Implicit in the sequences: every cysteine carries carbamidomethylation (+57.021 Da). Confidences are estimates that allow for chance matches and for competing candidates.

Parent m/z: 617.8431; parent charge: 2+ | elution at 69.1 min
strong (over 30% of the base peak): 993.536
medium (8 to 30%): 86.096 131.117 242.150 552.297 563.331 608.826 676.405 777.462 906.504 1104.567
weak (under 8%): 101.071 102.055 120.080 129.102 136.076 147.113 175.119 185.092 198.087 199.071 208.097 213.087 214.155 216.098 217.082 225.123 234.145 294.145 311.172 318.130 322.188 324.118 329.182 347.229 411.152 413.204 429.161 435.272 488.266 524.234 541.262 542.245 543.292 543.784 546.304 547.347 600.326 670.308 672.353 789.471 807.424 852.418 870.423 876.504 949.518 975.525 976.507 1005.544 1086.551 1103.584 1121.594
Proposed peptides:
1) IQSETLQLFR [near certain]
Mods: none
Molecular formula: C55H91N15O17
Theoretical neutral mass: 1233.6717 Da
Precursor error: -0.1 ppm
Explained intensity: 76%
Cleavages seen: 8 of 9
Observed mass: 1233.672 Da
Ion assignments: immonium L/I 86.096, immonium Q 101.071, immonium E 102.055, immonium F 120.080, y1 175.119, internal QS-18 198.087, internal SE-18 199.071, a2 214.155, internal QS 216.098, internal SE 217.082, b2-17 225.123, b2 242.150, b3-18 311.172, internal SET 318.130, y2 322.188, b3 329.182, y3 435.272, y8-18^2+ 488.266, b5-18 541.262, b5-17 542.245, y4-17 546.304, y9-18^2+ 552.297, y4 563.331, b6 672.353, y6 777.462, y7 906.504, y8-18 975.525, y8-17 976.507, y8 993.536, y9-18 1103.584, y9-17 1104.567, y9 1121.594

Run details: Sample from Toxoplasma gondii ME49. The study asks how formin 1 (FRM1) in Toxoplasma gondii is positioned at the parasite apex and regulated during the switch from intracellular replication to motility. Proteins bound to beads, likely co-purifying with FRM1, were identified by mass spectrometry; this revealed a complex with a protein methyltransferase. Digestion of the proteins employed trypsin. Acquired on Orbitrap Eclipse.